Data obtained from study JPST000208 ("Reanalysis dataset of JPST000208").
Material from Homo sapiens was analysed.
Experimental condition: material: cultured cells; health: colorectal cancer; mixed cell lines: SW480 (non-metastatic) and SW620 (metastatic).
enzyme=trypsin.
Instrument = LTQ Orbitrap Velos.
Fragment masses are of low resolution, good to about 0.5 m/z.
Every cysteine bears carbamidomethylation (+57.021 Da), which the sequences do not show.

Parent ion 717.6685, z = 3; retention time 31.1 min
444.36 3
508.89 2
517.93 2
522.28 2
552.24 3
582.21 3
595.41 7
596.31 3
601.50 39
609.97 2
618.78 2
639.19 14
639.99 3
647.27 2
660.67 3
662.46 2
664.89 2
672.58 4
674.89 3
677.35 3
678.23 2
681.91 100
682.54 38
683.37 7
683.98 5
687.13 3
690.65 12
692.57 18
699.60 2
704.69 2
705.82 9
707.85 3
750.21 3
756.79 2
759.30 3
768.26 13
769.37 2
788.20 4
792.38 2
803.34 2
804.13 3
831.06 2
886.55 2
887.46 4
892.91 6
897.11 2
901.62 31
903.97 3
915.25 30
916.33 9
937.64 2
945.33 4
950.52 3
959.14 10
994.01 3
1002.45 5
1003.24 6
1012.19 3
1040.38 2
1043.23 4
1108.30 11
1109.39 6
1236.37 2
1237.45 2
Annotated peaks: y9++ at 522.28 | y5+ at 552.24 | y15+++ at 601.50 | y6+ at 639.19 | y6+ M+1 at 639.99 | y11++ at 660.67 | b11++ at 692.57 | y7-H2O+ at 750.21 | y7+ at 768.26 | y7+ M+1 at 769.37 | y13++ at 788.20 | a7+ at 803.34 | y15++ at 901.62 | y8+ at 915.25 | y8+ M+1 at 916.33 | b8+ at 945.33 | y16++ or b16++ at 959.14 | y17++ at 1002.45 | b9+ at 1108.30 | b9+ M+1 at 1109.39
Best candidate: FSDPERVNYKFESGTCSK
Confidence: near certain
Modifications: only the fixed ones
Molecular formula: C93H139N25O32S
Calculated monoisotopic mass: 2149.9739 Da
Explained intensity: 43%
Bonds covered: 10 of 17
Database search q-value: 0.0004
Organism: Homo sapiens
Precursor neutral mass: 2149.984 Da